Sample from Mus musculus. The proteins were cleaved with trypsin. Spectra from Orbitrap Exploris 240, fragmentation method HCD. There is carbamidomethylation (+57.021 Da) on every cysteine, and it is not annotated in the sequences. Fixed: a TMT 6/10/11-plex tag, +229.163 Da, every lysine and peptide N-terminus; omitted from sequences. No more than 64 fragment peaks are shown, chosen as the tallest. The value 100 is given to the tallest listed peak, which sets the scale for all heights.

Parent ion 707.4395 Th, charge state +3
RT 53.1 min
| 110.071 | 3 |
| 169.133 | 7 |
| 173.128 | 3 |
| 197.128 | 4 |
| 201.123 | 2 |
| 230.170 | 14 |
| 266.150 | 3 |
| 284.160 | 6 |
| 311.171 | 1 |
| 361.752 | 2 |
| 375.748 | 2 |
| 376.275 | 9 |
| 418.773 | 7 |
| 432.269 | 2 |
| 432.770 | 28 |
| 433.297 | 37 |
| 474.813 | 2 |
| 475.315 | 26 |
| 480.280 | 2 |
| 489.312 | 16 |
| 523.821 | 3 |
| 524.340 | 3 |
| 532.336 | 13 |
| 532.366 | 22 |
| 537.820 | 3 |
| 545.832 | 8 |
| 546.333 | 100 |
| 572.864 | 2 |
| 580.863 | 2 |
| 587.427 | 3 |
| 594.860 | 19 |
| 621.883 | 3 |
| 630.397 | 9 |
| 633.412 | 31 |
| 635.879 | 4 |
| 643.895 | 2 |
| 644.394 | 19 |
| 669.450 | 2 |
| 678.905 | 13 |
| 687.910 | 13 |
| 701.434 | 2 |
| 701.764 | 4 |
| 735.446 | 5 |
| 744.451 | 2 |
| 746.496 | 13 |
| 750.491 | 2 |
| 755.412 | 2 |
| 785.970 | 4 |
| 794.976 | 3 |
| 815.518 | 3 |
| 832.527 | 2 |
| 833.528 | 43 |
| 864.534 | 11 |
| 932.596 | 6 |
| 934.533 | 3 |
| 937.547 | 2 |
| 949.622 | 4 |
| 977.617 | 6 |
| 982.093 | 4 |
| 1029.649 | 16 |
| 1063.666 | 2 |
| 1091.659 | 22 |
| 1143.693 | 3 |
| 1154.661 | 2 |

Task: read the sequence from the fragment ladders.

For the precursor at m/z 707.4395 in charge state 3+, the neutral mass is 2119.297 Da.

y series | from C-terminus | start H2O + H+ (19.018):
y1 376.275: +357.257 = K(+229.16)
y2 433.297: +57.022 = G
y3 532.366: +99.069 = V
y4 633.412: +101.046 = T
y5 746.496: +113.084 = L/I
y6 833.528: +87.032 = S
y7 932.596: +99.068 = V
y8 1029.649: +97.053 = P
y9 1143.693: +114.044 = N
MH+ - last y ion: 976.61 = a gap, not read here

b series, N-terminal end first, starting from the mass of a proton (1.007):
b1 587.427: +586.420 = K(+229.16) with the terminal +229.16
b2 750.491: +163.064 = Y
b3 864.534: +114.043 = N
b4 977.617: +113.083 = L/I
b5 1091.659: +114.042 = N

Matched peptide: KYNINPVSLTVGK. Calculated mass: 2119.297 Da. The ladders do not distinguish L from I.

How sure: 0.99
Matched peaks:
* 376.275 = y1
* 433.297 = y2
* 532.366 = y3
* 633.412 = y4
* 746.496 = y5
* 833.528 = y6
* 932.596 = y7
* 1029.649 = y8
* 1143.693 = y9
* 587.427 = b1
* 750.491 = b2
* 375.748 = b2++
* 864.534 = b3
* 432.770 = b3++
* 977.617 = b4
* 489.312 = b4++
* 1091.659 = b5
* 546.333 = b5++
* 594.860 = b6++
* 644.394 = b7++
* 687.910 = b8++
* 744.451 = b9++
* 794.976 = b10++
* 815.518 = y6-H2O
* 537.820 = b5-NH3++
* 635.879 = b7-NH3++
* 678.905 = b8-H2O++
* 735.446 = b9-H2O++
* 785.970 = b10-H2O++
* 949.622 = a4
* 1063.666 = a5
* 701.434 = parent-H2O+++
* 701.764 = parent-NH3+++
* 169.133 = PV-CO internal
* 173.128 = SL-CO internal
* 197.128 = PV internal
* 201.123 = SL internal
* 266.150 = PVS-H2O internal
* 284.160 = PVS internal
* 311.171 = NPV internal
* 230.170 = intact tag